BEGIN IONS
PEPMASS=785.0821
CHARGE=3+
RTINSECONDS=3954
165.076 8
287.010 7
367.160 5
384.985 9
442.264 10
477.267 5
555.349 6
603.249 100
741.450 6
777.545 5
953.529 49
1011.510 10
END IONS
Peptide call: GKPGPDSATSLFELPDSVIPTPK
ID confidence: tentative
Precursor neutral mass: 2352.224 Da
Ions assigned:
  953.529 y9
  1011.510 b11
  442.264 y4
  555.349 y5
  741.450 y7
  477.267 y9++
  367.160 internal-PGPD

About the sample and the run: Species: Saccharomyces cerevisiae. Sample conditions: strain: BY4741; material: cells; genotype: NAT3-protein A tagged; treatment: bait Nat3p (NatB); extract: IgG affinity purification of translating ribosomes (sel-TRAP). Digestion enzyme: trypsin. Instrument: Q Exactive; fragmentation: HCD.